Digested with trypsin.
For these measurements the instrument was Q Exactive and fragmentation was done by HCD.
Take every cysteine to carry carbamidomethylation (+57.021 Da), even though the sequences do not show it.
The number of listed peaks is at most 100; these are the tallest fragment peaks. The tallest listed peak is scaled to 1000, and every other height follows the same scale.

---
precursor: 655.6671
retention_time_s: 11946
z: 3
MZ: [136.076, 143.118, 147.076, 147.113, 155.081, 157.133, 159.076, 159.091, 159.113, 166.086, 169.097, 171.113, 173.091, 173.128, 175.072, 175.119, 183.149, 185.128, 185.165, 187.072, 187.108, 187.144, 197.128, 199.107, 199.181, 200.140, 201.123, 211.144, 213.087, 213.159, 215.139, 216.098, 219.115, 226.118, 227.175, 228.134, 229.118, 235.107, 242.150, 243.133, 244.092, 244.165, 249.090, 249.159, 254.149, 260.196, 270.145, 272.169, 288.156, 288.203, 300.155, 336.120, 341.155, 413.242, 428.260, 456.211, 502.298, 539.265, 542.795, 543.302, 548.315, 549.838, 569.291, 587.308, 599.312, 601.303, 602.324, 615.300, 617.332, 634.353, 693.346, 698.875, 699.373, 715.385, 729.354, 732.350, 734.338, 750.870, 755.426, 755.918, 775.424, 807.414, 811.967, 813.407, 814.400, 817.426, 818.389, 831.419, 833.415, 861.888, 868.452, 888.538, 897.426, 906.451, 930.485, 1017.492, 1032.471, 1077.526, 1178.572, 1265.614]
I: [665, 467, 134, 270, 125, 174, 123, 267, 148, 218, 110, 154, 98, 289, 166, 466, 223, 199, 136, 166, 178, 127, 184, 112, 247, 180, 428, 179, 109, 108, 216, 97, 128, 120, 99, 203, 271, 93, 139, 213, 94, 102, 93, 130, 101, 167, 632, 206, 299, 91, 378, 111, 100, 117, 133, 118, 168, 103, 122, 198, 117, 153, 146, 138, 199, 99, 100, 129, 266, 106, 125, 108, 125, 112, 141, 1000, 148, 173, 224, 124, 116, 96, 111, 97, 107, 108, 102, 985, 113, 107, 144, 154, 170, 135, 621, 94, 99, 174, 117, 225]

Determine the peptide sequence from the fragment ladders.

For precursor m/z 655.6671 and charge 3+: neutral mass 1963.979 Da.

y series | from C-terminus | start H2O + H+ (19.018):
y1 147.113: +128.095 = K
y2 260.196: +113.083 = L/I
y4 502.298: +242.102 = a gap consistent with N + Q
y5 617.332: +115.034 = D
y6 732.350: +115.018 = D
y7 831.419: +99.069 = V
y8 930.485: +99.066 = V
y9 1077.526: +147.041 = M(+15.99)
y10 1178.572: +101.046 = T
y11 1265.614: +87.042 = S
Between the last y ion and the whole peptide (MH+): 699.37 = an unresolved gap

b ions in order from the N-terminus, measured from a proton (1.007):
b2 175.072: +174.065 = a gap consistent with S + S
b3 288.156: +113.084 = L/I
b 587.308: +299.152 = a gap consistent with L/I + W

Given the precursor mass, the b ion at 587.308 and the y ion at 1265.614 break bonds that are 113.07 apart: L/I

Partial sequence: [174.065 Da]L[299.152 Da]LSTM(ox)VVDD[242.102 Da]LK. L stands for leucine or isoleucine, which have the same mass.

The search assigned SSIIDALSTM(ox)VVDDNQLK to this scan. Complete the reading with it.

SS accounts for the 174.065 gap (calc. 174.064).
IDA accounts for the 299.152 gap (calc. 299.148).
NQ accounts for the 242.102 gap (calc. 242.102).
The whole peptide comes to 1963.977 Da, against 1963.979 measured.

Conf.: almost certain
Peak annotations:
147.113 → y1
260.196 → y2
502.298 → y4
617.332 → y5
732.350 → y6
831.419 → y7
930.485 → y8
1077.526 → y9
539.265 → y9(2+)
1178.572 → y10
1265.614 → y11
175.072 → b2
288.156 → b3
587.308 → b6
599.312 → y5-H2O
813.407 → y7-H2O
814.400 → y7-NH3
270.145 → b3-H2O
569.291 → b6-H2O
1017.492 → b10-H2O
147.076 → a2
300.155 → int. IDA
336.120 → int. STM(ox)
413.242 → int. IIDA